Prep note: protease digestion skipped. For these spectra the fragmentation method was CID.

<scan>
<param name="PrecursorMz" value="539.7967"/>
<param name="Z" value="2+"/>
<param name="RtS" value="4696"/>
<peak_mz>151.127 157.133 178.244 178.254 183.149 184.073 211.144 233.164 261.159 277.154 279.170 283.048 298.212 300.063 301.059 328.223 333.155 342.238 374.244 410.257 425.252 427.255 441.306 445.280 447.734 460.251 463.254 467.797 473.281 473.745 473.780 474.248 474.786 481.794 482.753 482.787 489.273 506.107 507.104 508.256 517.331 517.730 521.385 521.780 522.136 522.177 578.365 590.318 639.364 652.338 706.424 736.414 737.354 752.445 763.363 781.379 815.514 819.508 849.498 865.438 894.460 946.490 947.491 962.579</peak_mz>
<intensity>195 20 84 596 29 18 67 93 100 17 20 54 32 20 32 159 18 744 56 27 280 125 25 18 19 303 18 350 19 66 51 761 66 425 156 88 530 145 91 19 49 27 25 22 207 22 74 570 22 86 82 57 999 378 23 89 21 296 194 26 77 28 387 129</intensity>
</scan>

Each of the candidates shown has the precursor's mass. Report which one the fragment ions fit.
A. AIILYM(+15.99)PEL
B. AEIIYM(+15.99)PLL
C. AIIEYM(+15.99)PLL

It is C, AIIEYM(+15.99)PLL.

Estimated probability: 99%
Fragment matches: 342.238 = y3; 489.273 = y4; 652.338 = y5; 781.379 = y6; 894.460 = y7; 298.212 = b3; 427.255 = b4; 590.318 = b5; 737.354 = b6; 947.491 = b8; 763.363 = y6-H2O; 157.133 = a2